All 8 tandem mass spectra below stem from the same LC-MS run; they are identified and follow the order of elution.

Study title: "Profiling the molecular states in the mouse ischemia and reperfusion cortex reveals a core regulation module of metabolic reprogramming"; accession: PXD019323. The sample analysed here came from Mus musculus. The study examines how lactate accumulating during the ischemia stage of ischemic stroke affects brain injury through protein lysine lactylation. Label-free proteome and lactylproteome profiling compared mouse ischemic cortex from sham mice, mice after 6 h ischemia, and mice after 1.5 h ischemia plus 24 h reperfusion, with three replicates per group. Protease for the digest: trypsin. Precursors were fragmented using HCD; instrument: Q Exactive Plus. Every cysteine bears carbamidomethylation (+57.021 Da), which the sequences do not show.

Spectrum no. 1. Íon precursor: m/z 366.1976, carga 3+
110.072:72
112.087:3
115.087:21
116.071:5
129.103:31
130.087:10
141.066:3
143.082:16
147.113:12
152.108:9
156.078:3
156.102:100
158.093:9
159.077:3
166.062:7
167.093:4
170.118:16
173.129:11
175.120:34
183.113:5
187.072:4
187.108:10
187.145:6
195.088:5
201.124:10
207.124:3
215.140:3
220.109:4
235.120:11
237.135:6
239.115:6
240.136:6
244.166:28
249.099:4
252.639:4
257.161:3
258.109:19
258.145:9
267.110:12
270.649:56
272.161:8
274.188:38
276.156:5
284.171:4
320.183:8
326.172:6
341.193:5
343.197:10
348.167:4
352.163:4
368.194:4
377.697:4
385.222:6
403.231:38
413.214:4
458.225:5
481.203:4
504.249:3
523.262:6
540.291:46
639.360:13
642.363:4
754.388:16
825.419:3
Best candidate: K[+72.0211]AADVHEVR
How sure: fairly confident
Marked peaks:
110.072:72 [imm(H)]
112.087:3 [imm(R-NH3)]
115.087:21 [int. AA-CO]
116.071:5 [none]
129.103:31 [none]
130.087:10 [none]
141.066:3 [none]
143.082:16 [int. AA]
147.113:12 [none]
152.108:9 [none]
156.078:3 [none]
156.102:100 [none]
158.093:9 [y1-NH3]
159.077:3 [int. AD-CO]
166.062:7 [none]
167.093:4 [none]
170.118:16 [none]
173.129:11 [a1]
175.120:34 [y1]
183.113:5 [none]
187.072:4 [int. AD]
187.108:10 [none]
187.145:6 [none]
195.088:5 [none]
201.124:10 [none]
207.124:3 [none]
215.140:3 [none]
220.109:4 [none]
235.120:11 [none]
237.135:6 [int. VH]
239.115:6 [int. HE-CO]
240.136:6 [none]
244.166:28 [a2]
249.099:4 [int. HE-H2O]
252.639:4 [none]
257.161:3 [y2-NH3]
258.109:19 [int. AAD]
258.145:9 [none]
267.110:12 [int. HE]
270.649:56 [y4^2+]
272.161:8 [b2]
274.188:38 [y2]
276.156:5 [none]
284.171:4 [none]
320.183:8 [y5^2+]
326.172:6 [b3-NH3]
341.193:5 [none]
343.197:10 [b3]
348.167:4 [none]
352.163:4 [int. DVH]
368.194:4 [none]
377.697:4 [y6^2+]
385.222:6 [y3-H2O]
403.231:38 [y3]
413.214:4 [y7^2+]
458.225:5 [b4]
481.203:4 [int. DVHE]
504.249:3 [none]
523.262:6 [y4-NH3]
540.291:46 [y4]
639.360:13 [y5]
642.363:4 [none]
754.388:16 [y6]
825.419:3 [y7]

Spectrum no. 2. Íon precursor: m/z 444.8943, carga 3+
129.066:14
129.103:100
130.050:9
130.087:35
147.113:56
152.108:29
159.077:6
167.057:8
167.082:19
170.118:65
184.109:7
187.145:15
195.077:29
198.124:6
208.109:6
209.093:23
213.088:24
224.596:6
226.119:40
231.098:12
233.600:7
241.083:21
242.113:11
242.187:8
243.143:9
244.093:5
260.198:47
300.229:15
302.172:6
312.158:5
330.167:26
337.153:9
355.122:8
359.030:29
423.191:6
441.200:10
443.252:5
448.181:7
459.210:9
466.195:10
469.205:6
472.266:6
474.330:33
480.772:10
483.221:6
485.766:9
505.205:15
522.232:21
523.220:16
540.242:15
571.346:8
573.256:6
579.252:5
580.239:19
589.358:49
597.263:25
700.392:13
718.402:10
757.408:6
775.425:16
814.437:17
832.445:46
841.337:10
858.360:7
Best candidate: EENKGGEDK[+86.0368]LK
How sure: fairly confident
Marked peaks:
129.066:14 [none]
129.103:100 [y1-H2O]
130.050:9 [none]
130.087:35 [y1-NH3]
147.113:56 [y1]
152.108:29 [none]
159.077:6 [none]
167.057:8 [none]
167.082:19 [none]
170.118:65 [none]
184.109:7 [none]
187.145:15 [none]
195.077:29 [none]
198.124:6 [none]
208.109:6 [none]
209.093:23 [none]
213.088:24 [none]
224.596:6 [none]
226.119:40 [none]
231.098:12 [a2]
233.600:7 [none]
241.083:21 [b2-H2O]
242.113:11 [b4-H2O^2+]
242.187:8 [y2-H2O]
243.143:9 [none]
244.093:5 [int. EN]
260.198:47 [y2]
300.229:15 [none]
302.172:6 [int. DK[+86.0368]-CO]
312.158:5 [none]
330.167:26 [int. DK[+86.0368]]
337.153:9 [none]
355.122:8 [none]
359.030:29 [none]
423.191:6 [none]
441.200:10 [int. EDK[+86.0368]-H2O]
443.252:5 [int. DK[+86.0368]L]
448.181:7 [none]
459.210:9 [int. EDK[+86.0368]]
466.195:10 [none]
469.205:6 [none]
472.266:6 [none]
474.330:33 [y3]
480.772:10 [y8^2+]
483.221:6 [b4-H2O]
485.766:9 [none]
505.205:15 [none]
522.232:21 [none]
523.220:16 [none]
540.242:15 [b5-H2O]
571.346:8 [y4-H2O]
573.256:6 [none]
579.252:5 [none]
580.239:19 [none]
589.358:49 [y4]
597.263:25 [b6-H2O]
700.392:13 [y5-H2O]
718.402:10 [y5]
757.408:6 [y6-H2O]
775.425:16 [y6]
814.437:17 [y7-H2O]
832.445:46 [y7]
841.337:10 [b8-H2O]
858.360:7 [none]

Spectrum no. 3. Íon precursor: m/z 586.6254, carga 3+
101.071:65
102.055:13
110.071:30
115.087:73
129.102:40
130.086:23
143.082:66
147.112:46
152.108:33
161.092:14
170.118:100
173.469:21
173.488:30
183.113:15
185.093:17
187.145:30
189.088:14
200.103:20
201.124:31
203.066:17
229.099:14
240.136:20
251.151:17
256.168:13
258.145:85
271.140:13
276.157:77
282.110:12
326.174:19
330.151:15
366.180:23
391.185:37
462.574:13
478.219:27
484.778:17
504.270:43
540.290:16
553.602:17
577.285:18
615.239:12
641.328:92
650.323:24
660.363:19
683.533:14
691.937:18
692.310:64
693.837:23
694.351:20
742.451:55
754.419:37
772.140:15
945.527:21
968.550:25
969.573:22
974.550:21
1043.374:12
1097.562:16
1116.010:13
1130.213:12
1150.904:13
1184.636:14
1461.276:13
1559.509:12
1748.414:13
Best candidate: AAQTSDSEK[+86.0368]IHLDEK
How sure: fairly confident
Marked peaks:
101.071:65 [imm(Q)]
102.055:13 [imm(E)]
110.071:30 [imm(H)]
115.087:73 [a2]
129.102:40 [y1-H2O]
130.086:23 [y1-NH3]
143.082:66 [b2]
147.112:46 [y1]
152.108:33 [none]
161.092:14 [int. TS-CO]
170.118:100 [none]
173.469:21 [none]
173.488:30 [none]
183.113:15 [none]
185.093:17 [none]
187.145:30 [none]
189.088:14 [int. TS]
200.103:20 [int. AQ]
201.124:31 [none]
203.066:17 [int. SD]
229.099:14 [none]
240.136:20 [none]
251.151:17 [int. IH]
256.168:13 [none]
258.145:85 [y2-H2O]
271.140:13 [b3]
276.157:77 [y2]
282.110:12 [none]
326.174:19 [none]
330.151:15 [none]
366.180:23 [int. HLD]
391.185:37 [y3]
462.574:13 [none]
478.219:27 [none]
484.778:17 [y7^2+]
504.270:43 [y4]
540.290:16 [y8-H2O^2+]
553.602:17 [none]
577.285:18 [none]
615.239:12 [none]
641.328:92 [y5]
650.323:24 [y10^2+]
660.363:19 [none]
683.533:14 [none]
691.937:18 [none]
692.310:64 [none]
693.837:23 [y11^2+]
694.351:20 [none]
742.451:55 [none]
754.419:37 [y6]
772.140:15 [none]
945.527:21 [none]
968.550:25 [y7]
969.573:22 [none]
974.550:21 [none]
1043.374:12 [none]
1097.562:16 [y8]
1116.010:13 [none]
1130.213:12 [none]
1150.904:13 [none]
1184.636:14 [y9]
1461.276:13 [none]
1559.509:12 [none]
1748.414:13 [none]

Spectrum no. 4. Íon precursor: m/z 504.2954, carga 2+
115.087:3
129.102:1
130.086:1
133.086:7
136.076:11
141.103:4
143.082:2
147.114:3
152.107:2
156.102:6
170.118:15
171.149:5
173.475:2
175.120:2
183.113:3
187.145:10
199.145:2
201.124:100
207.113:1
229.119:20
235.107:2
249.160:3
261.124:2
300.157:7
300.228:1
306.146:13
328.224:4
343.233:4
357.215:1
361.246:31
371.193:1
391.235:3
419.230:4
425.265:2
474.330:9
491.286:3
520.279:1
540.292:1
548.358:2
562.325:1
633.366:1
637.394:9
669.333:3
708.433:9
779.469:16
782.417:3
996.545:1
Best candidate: DIAAYIK[+86.0368]K
How sure: fairly confident
Marked peaks:
115.087:3 [int. AA-CO]
129.102:1 [y1-H2O]
130.086:1 [y1-NH3]
133.086:7 [none]
136.076:11 [imm(Y)]
141.103:4 [none]
143.082:2 [int. AA]
147.114:3 [y1]
152.107:2 [none]
156.102:6 [none]
170.118:15 [none]
171.149:5 [none]
173.475:2 [none]
175.120:2 [none]
183.113:3 [none]
187.145:10 [none]
199.145:2 [none]
201.124:100 [a2]
207.113:1 [int. AY-CO]
229.119:20 [b2]
235.107:2 [int. AY]
249.160:3 [none]
261.124:2 [none]
300.157:7 [b3]
300.228:1 [int. IK[+86.0368]-CO]
306.146:13 [int. AAY]
328.224:4 [int. IK[+86.0368]]
343.233:4 [y2-H2O]
357.215:1 [none]
361.246:31 [y2]
371.193:1 [b4]
391.235:3 [none]
419.230:4 [int. IAAY]
425.265:2 [none]
474.330:9 [y3]
491.286:3 [int. YIK[+86.0368]]
520.279:1 [none]
540.292:1 [none]
548.358:2 [none]
562.325:1 [int. AYIK[+86.0368]]
633.366:1 [none]
637.394:9 [y4]
669.333:3 [none]
708.433:9 [y5]
779.469:16 [y6]
782.417:3 [none]
996.545:1 [none]

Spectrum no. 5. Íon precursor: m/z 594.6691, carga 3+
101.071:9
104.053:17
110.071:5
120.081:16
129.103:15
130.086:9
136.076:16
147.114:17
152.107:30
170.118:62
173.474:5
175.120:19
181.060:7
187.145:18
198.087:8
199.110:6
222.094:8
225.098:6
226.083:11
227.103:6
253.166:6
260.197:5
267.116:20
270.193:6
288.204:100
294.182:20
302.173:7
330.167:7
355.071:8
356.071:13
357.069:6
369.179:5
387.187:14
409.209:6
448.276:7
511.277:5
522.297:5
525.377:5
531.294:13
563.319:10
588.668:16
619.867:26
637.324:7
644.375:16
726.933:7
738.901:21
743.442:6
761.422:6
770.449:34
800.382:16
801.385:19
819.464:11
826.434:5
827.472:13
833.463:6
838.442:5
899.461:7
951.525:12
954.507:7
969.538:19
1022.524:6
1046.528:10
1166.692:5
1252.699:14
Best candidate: QNSK[+86.0368]LRPEVLQDLR
How sure: fairly confident
Marked peaks:
101.071:9 [a1]
104.053:17 [none]
110.071:5 [none]
120.081:16 [none]
129.103:15 [none]
130.086:9 [none]
136.076:16 [none]
147.114:17 [none]
152.107:30 [none]
170.118:62 [none]
173.474:5 [none]
175.120:19 [y1]
181.060:7 [none]
187.145:18 [none]
198.087:8 [none]
199.110:6 [int. PE-CO]
222.094:8 [none]
225.098:6 [b2-H2O]
226.083:11 [b2-NH3]
227.103:6 [int. PE]
253.166:6 [none]
260.197:5 [none]
267.116:20 [none]
270.193:6 [y2-H2O]
288.204:100 [y2]
294.182:20 [none]
302.173:7 [int. SK[+86.0368]]
330.167:7 [none]
355.071:8 [none]
356.071:13 [none]
357.069:6 [none]
369.179:5 [none]
387.187:14 [none]
409.209:6 [none]
448.276:7 [none]
511.277:5 [b8-H2O^2+]
522.297:5 [none]
525.377:5 [none]
531.294:13 [y4]
563.319:10 [y9^2+]
588.668:16 [prec-H2O^3+]
619.867:26 [y10^2+]
637.324:7 [none]
644.375:16 [y5]
726.933:7 [y11^2+]
738.901:21 [b12-H2O^2+]
743.442:6 [y6]
761.422:6 [none]
770.449:34 [y12^2+]
800.382:16 [none]
801.385:19 [none]
819.464:11 [none]
826.434:5 [none]
827.472:13 [y13^2+]
833.463:6 [none]
838.442:5 [none]
899.461:7 [none]
951.525:12 [y8-H2O]
954.507:7 [none]
969.538:19 [y8]
1022.524:6 [b8-NH3]
1046.528:10 [none]
1166.692:5 [none]
1252.699:14 [none]

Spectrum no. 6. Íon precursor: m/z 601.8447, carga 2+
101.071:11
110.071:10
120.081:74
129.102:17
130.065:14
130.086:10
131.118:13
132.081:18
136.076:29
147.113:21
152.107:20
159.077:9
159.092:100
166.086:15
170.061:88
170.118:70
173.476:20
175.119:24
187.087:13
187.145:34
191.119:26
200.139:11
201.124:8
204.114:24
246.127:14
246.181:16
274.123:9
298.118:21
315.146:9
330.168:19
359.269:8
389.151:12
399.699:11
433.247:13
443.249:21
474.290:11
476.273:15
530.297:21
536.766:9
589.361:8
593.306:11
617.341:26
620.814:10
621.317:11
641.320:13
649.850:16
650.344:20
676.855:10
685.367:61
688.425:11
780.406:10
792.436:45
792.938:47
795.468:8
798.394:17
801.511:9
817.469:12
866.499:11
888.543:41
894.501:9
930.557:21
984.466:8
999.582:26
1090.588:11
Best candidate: WQSLK[+86.0368]DLVK
How sure: fairly confident
Marked peaks:
101.071:11 [imm(Q)]
110.071:10 [none]
120.081:74 [none]
129.102:17 [y1-H2O]
130.065:14 [none]
130.086:10 [y1-NH3]
131.118:13 [none]
132.081:18 [none]
136.076:29 [none]
147.113:21 [y1]
152.107:20 [none]
159.077:9 [none]
159.092:100 [imm(W)]
166.086:15 [none]
170.061:88 [none]
170.118:70 [none]
173.476:20 [none]
175.119:24 [none]
187.087:13 [none]
187.145:34 [none]
191.119:26 [none]
200.139:11 [none]
201.124:8 [none]
204.114:24 [none]
246.127:14 [none]
246.181:16 [y2]
274.123:9 [none]
298.118:21 [b2-NH3]
315.146:9 [b2]
330.168:19 [none]
359.269:8 [y3]
389.151:12 [none]
399.699:11 [none]
433.247:13 [none]
443.249:21 [int. LK[+86.0368]D]
474.290:11 [y4]
476.273:15 [none]
530.297:21 [none]
536.766:9 [none]
589.361:8 [none]
593.306:11 [none]
617.341:26 [none]
620.814:10 [none]
621.317:11 [none]
641.320:13 [none]
649.850:16 [none]
650.344:20 [none]
676.855:10 [none]
685.367:61 [none]
688.425:11 [y5]
780.406:10 [none]
792.436:45 [none]
792.938:47 [none]
795.468:8 [none]
798.394:17 [none]
801.511:9 [y6]
817.469:12 [none]
866.499:11 [none]
888.543:41 [y7]
894.501:9 [none]
930.557:21 [none]
984.466:8 [none]
999.582:26 [y8-NH3]
1090.588:11 [none]

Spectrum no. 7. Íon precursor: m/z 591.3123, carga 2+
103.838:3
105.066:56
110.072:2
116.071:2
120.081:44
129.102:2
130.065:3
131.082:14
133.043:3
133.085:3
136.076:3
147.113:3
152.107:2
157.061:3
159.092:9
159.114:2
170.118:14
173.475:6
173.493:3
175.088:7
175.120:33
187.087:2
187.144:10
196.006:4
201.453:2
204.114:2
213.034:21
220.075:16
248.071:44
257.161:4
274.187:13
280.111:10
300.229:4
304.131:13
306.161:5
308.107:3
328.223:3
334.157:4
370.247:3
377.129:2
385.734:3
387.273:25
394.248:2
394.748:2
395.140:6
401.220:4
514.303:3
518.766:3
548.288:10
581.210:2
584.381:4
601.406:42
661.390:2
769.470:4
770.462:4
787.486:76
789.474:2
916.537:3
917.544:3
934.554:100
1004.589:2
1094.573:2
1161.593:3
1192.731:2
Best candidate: SCFWK[+86.0368]LVR
How sure: fairly confident
Marked peaks:
103.838:3 [none]
105.066:56 [none]
110.072:2 [none]
116.071:2 [none]
120.081:44 [imm(F)]
129.102:2 [none]
130.065:3 [none]
131.082:14 [none]
133.043:3 [imm(C(cam))]
133.085:3 [none]
136.076:3 [none]
147.113:3 [none]
152.107:2 [none]
157.061:3 [none]
159.092:9 [imm(W)]
159.114:2 [none]
170.118:14 [none]
173.475:6 [none]
173.493:3 [none]
175.088:7 [none]
175.120:33 [y1]
187.087:2 [none]
187.144:10 [none]
196.006:4 [none]
201.453:2 [none]
204.114:2 [none]
213.034:21 [none]
220.075:16 [a2]
248.071:44 [b2]
257.161:4 [y2-NH3]
274.187:13 [y2]
280.111:10 [int. CF-CO]
300.229:4 [int. K[+86.0368]L-CO]
304.131:13 [none]
306.161:5 [int. FW-CO]
308.107:3 [int. CF]
328.223:3 [int. K[+86.0368]L]
334.157:4 [int. FW]
370.247:3 [y3-NH3]
377.129:2 [b3-H2O]
385.734:3 [y5-NH3^2+]
387.273:25 [y3]
394.248:2 [y5^2+]
394.748:2 [none]
395.140:6 [b3]
401.220:4 [int. WK[+86.0368]]
514.303:3 [int. WK[+86.0368]L]
518.766:3 [none]
548.288:10 [int. FWK[+86.0368]]
581.210:2 [none]
584.381:4 [y4-NH3]
601.406:42 [y4]
661.390:2 [none]
769.470:4 [none]
770.462:4 [y5-NH3]
787.486:76 [y5]
789.474:2 [none]
916.537:3 [none]
917.544:3 [none]
934.554:100 [y6]
1004.589:2 [none]
1094.573:2 [none]
1161.593:3 [none]
1192.731:2 [none]

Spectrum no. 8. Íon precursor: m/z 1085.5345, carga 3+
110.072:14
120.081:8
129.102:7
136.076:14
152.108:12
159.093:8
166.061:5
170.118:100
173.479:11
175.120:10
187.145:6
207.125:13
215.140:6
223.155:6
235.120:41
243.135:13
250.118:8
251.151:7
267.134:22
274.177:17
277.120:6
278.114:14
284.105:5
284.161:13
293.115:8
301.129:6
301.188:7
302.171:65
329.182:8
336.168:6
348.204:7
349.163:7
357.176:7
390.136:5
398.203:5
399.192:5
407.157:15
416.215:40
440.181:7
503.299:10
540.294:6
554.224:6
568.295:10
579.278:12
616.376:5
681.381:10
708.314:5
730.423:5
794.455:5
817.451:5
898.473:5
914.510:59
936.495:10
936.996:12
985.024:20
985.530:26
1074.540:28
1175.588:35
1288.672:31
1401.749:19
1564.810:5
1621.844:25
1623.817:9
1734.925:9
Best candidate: SK[+86.0368]NYEFMWNPHLGYILTCPSNLGTGLR
How sure: fairly confident
Marked peaks:
110.072:14 [imm(H)]
120.081:8 [imm(F)]
129.102:7 [none]
136.076:14 [imm(Y)]
152.108:12 [none]
159.093:8 [imm(W)]
166.061:5 [none]
170.118:100 [none]
173.479:11 [none]
175.120:10 [y1]
187.145:6 [int. LT-CO]
207.125:13 [int. PH-CO]
215.140:6 [int. LT]
223.155:6 [int. HL-CO]
235.120:41 [int. PH]
243.135:13 [none]
250.118:8 [int. NY-CO]
251.151:7 [int. HL]
267.134:22 [none]
274.177:17 [a2]
277.120:6 [int. EF]
278.114:14 [int. NY]
284.105:5 [none]
284.161:13 [b2-H2O]
293.115:8 [int. YE]
301.129:6 [int. WN]
301.188:7 [int. K[+86.0368]N-CO]
302.171:65 [b2]
329.182:8 [int. K[+86.0368]N]
336.168:6 [none]
348.204:7 [int. PHL]
349.163:7 [int. NPH]
357.176:7 [none]
390.136:5 [none]
398.203:5 [b3-H2O]
399.192:5 [b3-NH3]
407.157:15 [int. NYE]
416.215:40 [b3]
440.181:7 [int. YEF]
503.299:10 [y5]
540.294:6 [none]
554.224:6 [int. NYEF]
568.295:10 [none]
579.278:12 [b4]
616.376:5 [y6]
681.381:10 [none]
708.314:5 [b5]
730.423:5 [y7]
794.455:5 [none]
817.451:5 [y8]
898.473:5 [none]
914.510:59 [y9]
936.495:10 [y17^2+]
936.996:12 [y17^2+ isotope]
985.024:20 [y18^2+]
985.530:26 [y18^2+ isotope]
1074.540:28 [y10]
1175.588:35 [y11]
1288.672:31 [y12]
1401.749:19 [y13]
1564.810:5 [y14]
1621.844:25 [y15]
1623.817:9 [none]
1734.925:9 [y16]